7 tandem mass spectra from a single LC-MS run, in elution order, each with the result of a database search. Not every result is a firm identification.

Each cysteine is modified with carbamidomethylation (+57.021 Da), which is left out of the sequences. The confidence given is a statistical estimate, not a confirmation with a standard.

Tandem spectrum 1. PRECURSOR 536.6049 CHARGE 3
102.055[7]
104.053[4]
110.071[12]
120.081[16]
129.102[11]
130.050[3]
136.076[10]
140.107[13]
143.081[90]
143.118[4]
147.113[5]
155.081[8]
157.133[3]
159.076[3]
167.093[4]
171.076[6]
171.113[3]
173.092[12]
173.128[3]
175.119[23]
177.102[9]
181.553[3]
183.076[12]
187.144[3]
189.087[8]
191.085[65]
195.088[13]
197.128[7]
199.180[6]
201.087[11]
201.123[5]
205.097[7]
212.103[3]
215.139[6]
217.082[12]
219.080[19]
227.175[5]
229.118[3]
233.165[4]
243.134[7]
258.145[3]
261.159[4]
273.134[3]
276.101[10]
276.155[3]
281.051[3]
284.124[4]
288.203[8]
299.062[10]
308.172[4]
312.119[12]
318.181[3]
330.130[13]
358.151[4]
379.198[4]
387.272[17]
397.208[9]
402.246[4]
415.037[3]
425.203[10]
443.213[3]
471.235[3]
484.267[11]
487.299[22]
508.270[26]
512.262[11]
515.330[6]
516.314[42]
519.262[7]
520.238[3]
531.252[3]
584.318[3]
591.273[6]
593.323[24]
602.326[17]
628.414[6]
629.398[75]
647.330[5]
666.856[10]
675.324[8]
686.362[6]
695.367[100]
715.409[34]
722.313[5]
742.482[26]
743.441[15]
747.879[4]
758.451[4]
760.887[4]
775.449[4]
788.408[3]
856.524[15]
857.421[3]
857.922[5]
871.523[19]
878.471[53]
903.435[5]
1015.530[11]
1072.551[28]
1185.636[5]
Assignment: SMGFIGHYLDQK(prop)R (prob. 85%); else none of these (prob. 15%)
Annotation:
| m/z | ion |
|---|---|
| 175.12 | y1 +R |
| 487.30 | y3 +QK(prop) |
| 602.33 | y4 +D |
| 715.41 | y5 +L |
| 878.47 | y6 +Y |
| 1015.53 | y7 +H |
| 508.27 | y7^2+ |
| 1072.55 | y8 +G |
| 1185.64 | y9 +I |
| 593.32 | y9^2+ |
| 666.86 | y10^2+ +F |
| 695.37 | y11^2+ +G |
| 760.89 | y12^2+ +M |
| 219.08 | b2 +SM |
| 276.10 | b3 +G |
| 584.32 | y4-18 |
| 686.36 | y11-18^2+ |
| 191.09 | a2 |
| 143.12 | int. IG-28 |
| 167.09 | int. GH-28 |
| 171.11 | int. IG |
| 177.10 | int. GF-28 |
| 195.09 | int. GH |
| 201.12 | int. LD-28 |
| 205.10 | int. GF |
| 229.12 | int. LD |
| 233.17 | int. FI-28 |
| 261.16 | int. FI |
| 308.17 | int. IGH |
| 318.18 | int. GFI |
| 358.15 | int. GHY |
| 471.24 | int. IGHY |
| 520.24 | int. YLDQ |
| 104.05 | imm(M) |
| 110.07 | imm(H) |
| 120.08 | imm(F) |
| 136.08 | imm(Y) |

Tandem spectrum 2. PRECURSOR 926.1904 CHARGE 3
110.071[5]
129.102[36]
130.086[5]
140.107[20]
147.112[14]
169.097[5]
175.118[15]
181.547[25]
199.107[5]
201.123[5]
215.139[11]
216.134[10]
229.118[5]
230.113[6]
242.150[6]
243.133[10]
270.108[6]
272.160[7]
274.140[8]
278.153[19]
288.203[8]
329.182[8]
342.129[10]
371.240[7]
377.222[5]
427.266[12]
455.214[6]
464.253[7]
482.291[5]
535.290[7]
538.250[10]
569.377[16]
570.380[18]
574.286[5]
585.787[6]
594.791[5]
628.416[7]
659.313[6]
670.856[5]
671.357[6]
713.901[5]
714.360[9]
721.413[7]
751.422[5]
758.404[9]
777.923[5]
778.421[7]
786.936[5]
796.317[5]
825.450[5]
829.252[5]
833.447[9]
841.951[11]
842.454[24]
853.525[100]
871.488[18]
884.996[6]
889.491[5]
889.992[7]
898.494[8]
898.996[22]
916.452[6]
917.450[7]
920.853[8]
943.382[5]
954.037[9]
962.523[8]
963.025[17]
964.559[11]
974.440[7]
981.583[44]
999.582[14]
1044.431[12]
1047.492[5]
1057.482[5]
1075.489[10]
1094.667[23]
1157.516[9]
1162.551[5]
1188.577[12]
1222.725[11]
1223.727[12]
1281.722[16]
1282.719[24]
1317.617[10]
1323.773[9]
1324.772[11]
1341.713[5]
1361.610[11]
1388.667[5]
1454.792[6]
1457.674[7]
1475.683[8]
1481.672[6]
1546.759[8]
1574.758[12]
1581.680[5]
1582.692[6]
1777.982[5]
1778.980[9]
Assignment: SKGTAEK(prop)LKPEDITQIQPQQLVLR (prob. 80%); else SK(prop)GTAEKLKPEDITQIQPQQLVLR (prob. 10%)
The fragments leave the site open.
Annotation, assuming the first:
| m/z | ion |
|---|---|
| 175.12 | y1 +R |
| 288.20 | y2 +L |
| 628.42 | y5 +QLV |
| 853.53 | y7 +PQ |
| 427.27 | y7^2+ |
| 981.58 | y8 +Q |
| 1094.67 | y9 +I |
| 1222.73 | y10 +Q |
| 1323.77 | y11 +T |
| 1777.98 | y15 |
| 889.49 | y15^2+ |
| 216.13 | b2 +SK |
| 574.29 | b6 |
| 758.40 | b7 +K(prop) |
| 871.49 | b8 +L |
| 999.58 | b9 +K |
| 670.86 | b12^2+ +PED |
| 777.92 | b14^2+ +IT |
| 841.95 | b15^2+ +Q |
| 898.49 | b16^2+ +I |
| 962.52 | b17^2+ +Q |
| 964.56 | y8-17 |
| 199.11 | b2-17 |
| 230.11 | int. GTA |
| 342.13 | int. PED |
| 455.21 | int. PEDI |
| 671.36 | b12^2+ isotope |
| 778.42 | b14^2+ isotope |
| 889.99 | y15^2+ isotope |
| 963.03 | b17^2+ isotope |
| 1223.73 | y10 isotope |
| 1324.77 | y11 isotope |
| 1778.98 | y15 isotope |

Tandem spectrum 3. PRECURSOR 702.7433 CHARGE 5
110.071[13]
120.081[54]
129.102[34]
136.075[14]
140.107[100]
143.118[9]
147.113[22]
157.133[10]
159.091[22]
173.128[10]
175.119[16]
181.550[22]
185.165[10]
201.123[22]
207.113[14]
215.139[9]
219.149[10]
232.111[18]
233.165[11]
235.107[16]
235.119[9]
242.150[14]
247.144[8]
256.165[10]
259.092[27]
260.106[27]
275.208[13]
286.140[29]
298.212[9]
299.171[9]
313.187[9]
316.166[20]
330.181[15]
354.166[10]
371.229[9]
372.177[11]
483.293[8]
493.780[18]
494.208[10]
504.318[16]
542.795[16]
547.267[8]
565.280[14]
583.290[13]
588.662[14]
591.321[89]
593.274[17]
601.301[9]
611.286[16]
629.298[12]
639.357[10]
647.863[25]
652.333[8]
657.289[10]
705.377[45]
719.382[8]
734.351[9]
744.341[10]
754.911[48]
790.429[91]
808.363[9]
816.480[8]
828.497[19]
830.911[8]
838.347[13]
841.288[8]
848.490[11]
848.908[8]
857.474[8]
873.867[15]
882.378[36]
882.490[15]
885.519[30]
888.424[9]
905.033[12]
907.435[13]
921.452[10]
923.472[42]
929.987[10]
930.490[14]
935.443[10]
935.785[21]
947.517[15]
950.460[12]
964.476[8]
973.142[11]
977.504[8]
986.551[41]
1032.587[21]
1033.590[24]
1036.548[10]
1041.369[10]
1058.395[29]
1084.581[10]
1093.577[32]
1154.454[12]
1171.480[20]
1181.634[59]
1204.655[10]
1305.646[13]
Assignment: FSVCVLGDQQHCDEAK(prop)AVDIPHMDIEALKK (prob. 90%)
Annotation:
| m/z | ion |
|---|---|
| 147.11 | y1 +K |
| 275.21 | y2 +K |
| 816.48 | y7 |
| 947.52 | y8 +M |
| 1084.58 | y9 +H |
| 542.80 | y9^2+ |
| 1181.63 | y10 +P |
| 591.32 | y10^2+ |
| 647.86 | y11^2+ +I |
| 705.38 | y12^2+ +D |
| 754.91 | y13^2+ +V |
| 790.43 | y14^2+ +A |
| 882.49 | y15^2+ +K(prop) |
| 588.66 | y15^3+ |
| 935.44 | y24^3+ |
| 973.14 | y25^3+ +L |
| 235.11 | b2 +FS |
| 494.21 | b4 +VC |
| 593.27 | b5 +V |
| 838.35 | b14^2+ |
| 873.87 | b15^2+ +A |
| 129.10 | y1-18 |
| 930.49 | y8-17 |
| 316.17 | b3-18 |
| 207.11 | a2 |
| 565.28 | a5 |
| 286.14 | int. LGD |
| 110.07 | imm(H) |
| 120.08 | imm(F) |
| 935.79 | y24^3+ isotope |

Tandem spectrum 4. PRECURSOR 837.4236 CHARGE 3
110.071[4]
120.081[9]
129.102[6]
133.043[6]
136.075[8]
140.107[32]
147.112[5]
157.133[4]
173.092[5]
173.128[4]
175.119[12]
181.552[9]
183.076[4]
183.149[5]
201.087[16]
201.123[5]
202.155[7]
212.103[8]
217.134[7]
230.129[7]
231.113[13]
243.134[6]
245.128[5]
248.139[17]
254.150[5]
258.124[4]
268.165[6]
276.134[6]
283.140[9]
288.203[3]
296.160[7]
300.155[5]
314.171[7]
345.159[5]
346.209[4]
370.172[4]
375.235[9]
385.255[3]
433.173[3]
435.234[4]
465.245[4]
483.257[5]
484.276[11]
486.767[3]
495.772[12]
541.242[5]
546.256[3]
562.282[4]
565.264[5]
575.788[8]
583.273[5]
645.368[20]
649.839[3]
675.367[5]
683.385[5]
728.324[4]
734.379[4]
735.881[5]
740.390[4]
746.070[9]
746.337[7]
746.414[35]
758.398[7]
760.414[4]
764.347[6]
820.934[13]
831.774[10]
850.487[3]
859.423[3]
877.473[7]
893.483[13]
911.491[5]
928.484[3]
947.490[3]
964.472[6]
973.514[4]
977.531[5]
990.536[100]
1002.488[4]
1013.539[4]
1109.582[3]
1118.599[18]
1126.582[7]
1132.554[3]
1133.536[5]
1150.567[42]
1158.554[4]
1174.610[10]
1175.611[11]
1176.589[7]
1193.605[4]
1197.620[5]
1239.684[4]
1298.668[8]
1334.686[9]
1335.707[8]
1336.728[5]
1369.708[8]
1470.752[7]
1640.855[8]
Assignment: EAIEGTYIDK(prop)K(prop)CPFTGNVSIR (prob. 90%)
Annotation:
| m/z | ion |
|---|---|
| 175.12 | y1 +R |
| 288.20 | y2 +I |
| 375.24 | y3 +S |
| 645.37 | y6 +GNV |
| 746.41 | y7 +T |
| 893.48 | y8 +F |
| 990.54 | y9 +P |
| 495.77 | y9^2+ |
| 1150.57 | y10 +C |
| 575.79 | y10^2+ |
| 1334.69 | y11 +K(prop) |
| 201.09 | b2 +EA |
| 314.17 | b3 +I |
| 764.35 | b7 |
| 973.51 | y9-17 |
| 486.77 | y9-18^2+ |
| 1132.55 | y10-18 |
| 1133.54 | y10-17 |
| 183.08 | b2-18 |
| 296.16 | b3-18 |
| 583.27 | b6-18 |
| 746.34 | b7-18 |
| 859.42 | b8-18 |
| 173.09 | a2 |
| 173.13 | int. SI-28 |
| 201.12 | int. SI |
| 217.13 | int. PF-28 |
| 243.13 | int. IE |
| 245.13 | int. PF |
| 300.16 | int. DK(prop) |
| 345.16 | int. K(prop)C |
| 484.28 | int. DK(prop)K(prop) |
| 120.08 | imm(F) |
| 133.04 | imm(C(cam)) |
| 136.08 | imm(Y) |

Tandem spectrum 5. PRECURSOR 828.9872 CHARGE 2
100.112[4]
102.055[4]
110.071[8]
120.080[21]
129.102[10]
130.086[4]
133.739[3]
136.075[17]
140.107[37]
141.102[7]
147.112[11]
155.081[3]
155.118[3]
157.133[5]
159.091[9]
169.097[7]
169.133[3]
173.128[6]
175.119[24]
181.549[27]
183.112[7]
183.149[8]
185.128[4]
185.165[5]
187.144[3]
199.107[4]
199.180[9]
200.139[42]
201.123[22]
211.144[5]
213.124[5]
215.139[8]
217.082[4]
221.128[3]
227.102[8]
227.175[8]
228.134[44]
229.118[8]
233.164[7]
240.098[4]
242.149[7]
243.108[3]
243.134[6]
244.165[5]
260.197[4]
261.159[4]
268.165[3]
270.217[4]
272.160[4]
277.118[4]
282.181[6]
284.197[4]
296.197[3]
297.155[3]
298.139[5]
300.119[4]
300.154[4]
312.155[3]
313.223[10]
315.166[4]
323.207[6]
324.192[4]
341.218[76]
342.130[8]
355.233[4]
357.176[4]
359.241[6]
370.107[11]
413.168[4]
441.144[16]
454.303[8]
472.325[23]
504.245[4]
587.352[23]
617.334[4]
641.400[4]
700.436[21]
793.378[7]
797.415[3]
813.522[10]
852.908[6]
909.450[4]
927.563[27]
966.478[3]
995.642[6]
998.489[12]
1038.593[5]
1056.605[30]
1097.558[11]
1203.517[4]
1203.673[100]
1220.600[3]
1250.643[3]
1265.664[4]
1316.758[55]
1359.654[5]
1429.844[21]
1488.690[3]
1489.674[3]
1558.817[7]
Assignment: NLLIFENLIDLK(prop)R (prob. 90%)
Annotation:
| m/z | ion |
|---|---|
| 175.12 | y1 +R |
| 359.24 | y2 +K(prop) |
| 472.33 | y3 +L |
| 587.35 | y4 +D |
| 700.44 | y5 +I |
| 813.52 | y6 +L |
| 927.56 | y7 +N |
| 1056.61 | y8 +E |
| 1203.67 | y9 +F |
| 1316.76 | y10 +I |
| 1429.84 | y11 +L |
| 228.13 | b2 +NL |
| 341.22 | b3 +L |
| 454.30 | b4 +I |
| 1038.59 | y8-18 |
| 323.21 | b3-18 |
| 324.19 | b3-17 |
| 200.14 | a2 |
| 313.22 | a3 |
| 199.18 | int. LL-28 |
| 201.12 | int. ID-28 |
| 227.18 | int. LL |
| 229.12 | int. ID |
| 233.16 | int. IF-28 |
| 261.16 | int. IF |
| 277.12 | int. FE |
| 357.18 | int. ENL |
| 504.25 | int. IFEN |
| 102.06 | imm(E) |
| 120.08 | imm(F) |

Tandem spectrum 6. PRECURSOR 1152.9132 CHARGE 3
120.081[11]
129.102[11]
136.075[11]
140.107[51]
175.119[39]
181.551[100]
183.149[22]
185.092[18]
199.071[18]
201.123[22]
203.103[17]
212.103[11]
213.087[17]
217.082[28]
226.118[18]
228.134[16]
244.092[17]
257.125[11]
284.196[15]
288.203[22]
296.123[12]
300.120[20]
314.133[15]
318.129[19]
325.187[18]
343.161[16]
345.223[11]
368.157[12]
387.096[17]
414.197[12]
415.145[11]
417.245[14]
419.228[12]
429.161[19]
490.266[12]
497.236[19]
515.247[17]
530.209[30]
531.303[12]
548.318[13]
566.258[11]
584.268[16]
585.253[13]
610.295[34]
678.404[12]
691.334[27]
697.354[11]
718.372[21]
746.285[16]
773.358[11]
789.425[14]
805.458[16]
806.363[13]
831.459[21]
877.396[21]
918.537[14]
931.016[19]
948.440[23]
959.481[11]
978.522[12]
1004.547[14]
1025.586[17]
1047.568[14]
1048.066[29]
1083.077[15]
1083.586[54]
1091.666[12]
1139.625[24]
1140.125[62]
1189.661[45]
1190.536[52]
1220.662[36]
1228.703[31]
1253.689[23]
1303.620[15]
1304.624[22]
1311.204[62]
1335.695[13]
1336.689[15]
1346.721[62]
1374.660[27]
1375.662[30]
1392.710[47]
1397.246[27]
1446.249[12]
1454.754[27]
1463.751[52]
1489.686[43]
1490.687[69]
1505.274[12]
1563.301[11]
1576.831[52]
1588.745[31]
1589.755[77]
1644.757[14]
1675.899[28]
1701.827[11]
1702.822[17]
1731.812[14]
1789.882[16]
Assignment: ETTDTDTADQ(deam)VIASFK(prop)VLAGDKNFITAEELR with an M+1 precursor (prob. 90%)
Annotation:
| m/z | ion |
|---|---|
| 175.12 | y1 +R |
| 288.20 | y2 +L |
| 417.25 | y3 +E |
| 718.37 | y6 +TAE |
| 831.46 | y7 +I |
| 978.52 | y8 +F |
| 1220.66 | y10 +KN |
| 1335.70 | y11 +D |
| 1392.71 | y12 +G |
| 1463.75 | y13 +A |
| 1576.83 | y14 +L |
| 1675.90 | y15 +V |
| 1047.57 | y18^2+ +SFK(prop) |
| 1083.08 | y19^2+ +A |
| 1139.63 | y20^2+ +I |
| 1253.69 | y22^2+ +Q(deam)V |
| 1311.20 | y23^2+ +D |
| 1346.72 | y24^2+ +A |
| 1397.25 | y25^2+ +T |
| 1454.75 | y26^2+ +D |
| 1505.27 | y27^2+ +T |
| 1446.25 | y26-17^2+ |
| 213.09 | b2-18 |
| 314.13 | b3-18 |
| 429.16 | b4-18 |
| 530.21 | b5-18 |
| 746.29 | b7-18 |
| 1304.62 | b24-17^2+ |
| 203.10 | a2 |
| 244.09 | int. AGD |
| 284.20 | int. VIA |
| 300.12 | int. TTD-18 |
| 318.13 | int. TTD |
| 419.23 | int. SFK(prop) |
| 490.27 | int. ASFK(prop) |
| 120.08 | imm(F) |
| 1048.07 | y18^2+ isotope |
| 1083.59 | y19^2+ isotope |
| 1140.13 | y20^2+ isotope |
| 1336.69 | y11 isotope |

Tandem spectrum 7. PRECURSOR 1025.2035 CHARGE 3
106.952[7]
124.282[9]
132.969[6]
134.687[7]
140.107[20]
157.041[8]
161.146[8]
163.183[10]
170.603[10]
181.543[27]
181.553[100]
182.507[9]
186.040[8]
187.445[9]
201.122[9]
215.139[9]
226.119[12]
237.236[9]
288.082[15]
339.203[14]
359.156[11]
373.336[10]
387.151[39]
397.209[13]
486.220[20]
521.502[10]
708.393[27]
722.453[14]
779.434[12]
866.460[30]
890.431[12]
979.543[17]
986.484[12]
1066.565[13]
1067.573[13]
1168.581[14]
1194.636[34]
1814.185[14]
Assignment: DN(deam)GVVPVVK(prop)ELMGEEILGASLSAPLTSYK (prob. 40%); else none of these (prob. 60%)
Annotation:
| m/z | ion |
|---|---|
| 397.21 | y3 +SYK |
| 708.39 | y6 +PLT |
| 779.43 | y7 +A |
| 866.46 | y8 +S |
| 979.54 | y9 +L |
| 1194.64 | y12 +GAS |
| 288.08 | b3 +DN(deam)G |
| 387.15 | b4 +V |
| 486.22 | b5 +V |
| 359.16 | a4 |

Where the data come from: Species listed for the study: Escherichia coli and Homo sapiens. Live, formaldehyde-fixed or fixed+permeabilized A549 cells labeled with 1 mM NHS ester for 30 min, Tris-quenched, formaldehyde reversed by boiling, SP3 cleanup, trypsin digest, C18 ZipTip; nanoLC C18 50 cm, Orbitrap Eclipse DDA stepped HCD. Sample conditions: strain: A549; material: cells; treatment: 4% formaldehyde fixation; dose: 1 mM labeling reagent; time: 30 min labeling; medium: Ham's F-12K with 10% FBS. The digest was prepared with trypsin. Instrument: Orbitrap Eclipse, HCD.